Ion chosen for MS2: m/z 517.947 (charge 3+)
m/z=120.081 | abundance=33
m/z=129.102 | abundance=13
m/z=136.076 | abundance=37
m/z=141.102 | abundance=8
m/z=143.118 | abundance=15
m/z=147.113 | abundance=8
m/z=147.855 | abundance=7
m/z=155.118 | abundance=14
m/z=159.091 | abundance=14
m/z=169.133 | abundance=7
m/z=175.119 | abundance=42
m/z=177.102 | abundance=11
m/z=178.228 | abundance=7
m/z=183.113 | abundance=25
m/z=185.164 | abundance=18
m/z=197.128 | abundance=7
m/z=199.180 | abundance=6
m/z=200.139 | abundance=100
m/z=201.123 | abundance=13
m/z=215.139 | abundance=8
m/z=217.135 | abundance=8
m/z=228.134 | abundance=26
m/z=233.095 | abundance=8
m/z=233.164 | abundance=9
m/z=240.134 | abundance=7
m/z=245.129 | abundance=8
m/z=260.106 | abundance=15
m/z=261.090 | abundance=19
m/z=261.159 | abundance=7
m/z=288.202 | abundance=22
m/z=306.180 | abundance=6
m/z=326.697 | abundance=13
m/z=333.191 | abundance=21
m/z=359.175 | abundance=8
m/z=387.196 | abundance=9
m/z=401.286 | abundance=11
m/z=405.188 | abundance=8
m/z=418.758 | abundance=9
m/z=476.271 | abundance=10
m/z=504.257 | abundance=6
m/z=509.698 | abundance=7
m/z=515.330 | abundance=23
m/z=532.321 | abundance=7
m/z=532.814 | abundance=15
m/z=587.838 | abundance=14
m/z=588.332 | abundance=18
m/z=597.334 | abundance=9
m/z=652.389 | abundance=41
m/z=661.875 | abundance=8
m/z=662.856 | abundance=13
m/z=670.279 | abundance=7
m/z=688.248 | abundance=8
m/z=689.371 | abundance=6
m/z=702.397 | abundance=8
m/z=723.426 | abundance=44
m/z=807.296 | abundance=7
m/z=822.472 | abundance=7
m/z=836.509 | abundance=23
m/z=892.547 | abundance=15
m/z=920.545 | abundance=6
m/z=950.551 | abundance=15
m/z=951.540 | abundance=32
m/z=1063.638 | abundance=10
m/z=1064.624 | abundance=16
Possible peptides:
- NLMQ(deam)LN(deam)LAHNILR: confident
Mods: deamidation on Q4 and deamidation on N6; Calculated monoisotopic mass: 1550.8239 Da; Explained intensity: 49%; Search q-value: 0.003; Protein match: Prolargin (PRELP, P51888); Measured neutral mass: 1550.819 Da; Residues the ladder does not order: N1-L2
Peak annotations:
175.119,y_1
200.139,a_2
228.134,b_2
233.095,int MQ(deam)-CO
261.090,int MQ(deam)
288.202,y_2
326.697,y_5^2
359.175,b_3
401.286,y_3
418.758,y_7^2
476.271,y_8^2
515.330,y_4
532.814,y_9^2
597.334,y_10^2
652.389,y_5
662.856,y_11^2
723.426,y_6
836.509,y_7
951.540,y_8
1064.624,y_9

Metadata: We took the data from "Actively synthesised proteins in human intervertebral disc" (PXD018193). Sample from Homo sapiens. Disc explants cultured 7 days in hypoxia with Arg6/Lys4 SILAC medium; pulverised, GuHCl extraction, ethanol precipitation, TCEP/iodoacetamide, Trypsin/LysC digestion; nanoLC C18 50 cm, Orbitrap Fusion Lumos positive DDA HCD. The sample: material: annulus fibrosus; treatment: ex vivo explant culture with heavy arginine and lysine in hypoxia (1% oxygen); time: 7 days; medium: arginine- and lysine-free alpha-MEM with 10% dialysed FBS, Arg6 and Lys4. Digested with trypsin. Acquisition: HCD on Orbitrap Fusion Lumos.